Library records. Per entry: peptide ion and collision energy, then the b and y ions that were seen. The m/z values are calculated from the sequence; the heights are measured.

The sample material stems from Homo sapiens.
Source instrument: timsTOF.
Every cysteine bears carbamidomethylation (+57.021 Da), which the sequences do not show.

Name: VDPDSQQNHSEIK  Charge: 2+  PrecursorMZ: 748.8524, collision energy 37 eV
(260.197,45.0%) y2
(427.182,7.0%) b4
(514.214,31.0%) b5
(613.330,17.1%) y5
(727.373,83.0%) y6
(855.432,41.9%) y7
(884.374,41.1%) b8
(983.490,21.7%) y8
(1070.522,100.0%) y9
(1108.465,45.0%) b10
(1282.602,67.4%) y11
(1397.629,17.8%) y12

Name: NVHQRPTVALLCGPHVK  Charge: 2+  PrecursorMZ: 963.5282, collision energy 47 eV
(351.178,47.6%) b3
(480.293,58.0%) y4
(537.314,72.2%) y5
(810.429,32.5%) y7
(833.438,100.0%) b7

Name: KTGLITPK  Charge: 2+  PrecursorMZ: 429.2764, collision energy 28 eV
(244.166,100.0%) y2
(345.213,44.1%) y3
(400.255,24.5%) b4
(458.297,46.8%) y4
(513.340,84.5%) b5
(571.381,26.8%) y5
(614.387,42.3%) b6
(628.403,27.3%) y6
(711.440,52.7%) b7
(729.451,75.9%) y7

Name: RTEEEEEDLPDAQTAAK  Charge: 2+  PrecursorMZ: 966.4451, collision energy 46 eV
(289.187,100.0%) y3
(589.330,30.0%) y6
(645.284,50.0%) b5
(774.326,88.0%) b6
(801.410,57.0%) y8
(914.494,25.0%) y9
(1018.396,57.0%) b8
(1542.655,33.0%) b13

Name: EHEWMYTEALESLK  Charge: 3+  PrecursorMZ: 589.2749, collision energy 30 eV
(582.231,22.9%) b4
(589.356,79.8%) y5
(660.393,100.0%) y6
(713.271,43.1%) b5
(789.435,71.6%) y7
(876.334,41.3%) b6
(1053.546,66.1%) y9
(1177.462,19.3%) b9

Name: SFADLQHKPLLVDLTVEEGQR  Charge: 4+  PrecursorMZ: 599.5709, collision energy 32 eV
(360.199,10.6%) y3
(421.172,24.8%) b4
(464.238,42.7%) b8 2+
(489.242,45.4%) y4
(534.256,39.9%) b5
(618.284,100.0%) y5
(625.848,27.1%) b11 2+
(717.353,38.5%) y6
(732.896,49.5%) b13 2+
(799.373,22.0%) b7
(818.400,19.7%) y7
(839.962,25.2%) b15 2+
(931.484,22.5%) y8
(1046.511,21.6%) y9

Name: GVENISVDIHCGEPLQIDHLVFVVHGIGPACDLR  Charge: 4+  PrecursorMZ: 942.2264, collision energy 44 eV
(288.203,25.9%) y2
(394.690,87.1%) y7 2+
(400.183,49.1%) b4
(513.267,34.5%) b5
(548.272,74.1%) y10 2+
(600.299,100.0%) b6
(634.298,7.8%) y5
(641.298,42.2%) b12 2+
(731.350,30.2%) y6
(788.372,55.2%) y7
(895.480,22.4%) y16 2+
(958.477,65.5%) y9
(1057.502,71.5%) b19 2+
(1095.536,29.3%) y10
(1194.605,45.7%) y11
(1271.665,38.8%) y23 2+

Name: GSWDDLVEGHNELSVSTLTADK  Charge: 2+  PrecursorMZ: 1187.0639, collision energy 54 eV
(735.388,79.7%) y7
(773.346,73.9%) b7
(921.489,84.1%) y9
(1096.469,100.0%) b10
(1210.512,52.2%) b11
(1277.658,81.2%) y12

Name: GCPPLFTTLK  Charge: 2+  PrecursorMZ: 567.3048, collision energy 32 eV
(361.245,49.6%) y3
(609.361,16.8%) y5
(672.317,100.0%) b6
(722.445,22.4%) y6
(773.365,40.8%) b7
(819.497,47.2%) y7
(916.550,54.4%) y8

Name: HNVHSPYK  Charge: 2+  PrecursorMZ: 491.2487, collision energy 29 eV
(407.229,71.6%) y3
(488.236,77.3%) b4
(494.261,56.8%) y4
(631.320,95.5%) y5
(730.388,60.2%) y6
(835.385,100.0%) b7
(844.431,27.3%) y7

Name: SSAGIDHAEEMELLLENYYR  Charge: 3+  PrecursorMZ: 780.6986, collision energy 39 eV
(564.735,37.2%) b11 2+
(615.289,54.8%) y4
(629.256,83.5%) b12 2+
(668.300,32.4%) b7
(672.337,64.4%) y10 2+
(685.798,83.0%) b13 2+
(739.337,17.6%) b8
(744.331,75.0%) y5
(798.882,38.3%) b15 2+
(857.415,100.0%) y6
(868.380,27.1%) b9
(970.499,55.3%) y7
(997.422,22.9%) b10
(1047.994,41.5%) y17 2+
(1083.512,28.7%) y18 2+
(1083.583,11.2%) y8
(1128.463,11.7%) b11
(1257.505,5.9%) b12
(1370.589,12.2%) b13
(1483.673,16.0%) b14

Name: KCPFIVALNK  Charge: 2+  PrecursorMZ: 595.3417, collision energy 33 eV
(289.133,44.2%) b2
(374.240,81.4%) y3
(445.277,40.7%) y4
(533.254,50.4%) b4
(544.345,29.2%) y5
(646.338,32.7%) b5
(657.429,60.2%) y6
(745.407,34.5%) b6
(804.498,62.8%) y7
(816.444,54.9%) b7
(901.551,69.0%) y8
(929.528,54.0%) b8
(1043.571,36.3%) b9
(1061.581,100.0%) y9

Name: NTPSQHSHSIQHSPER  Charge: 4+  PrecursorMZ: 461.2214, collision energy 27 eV
(304.162,46.0%) y2
(401.214,72.6%) y3
(488.246,100.0%) y4
(625.305,43.4%) y5
(953.480,56.6%) y8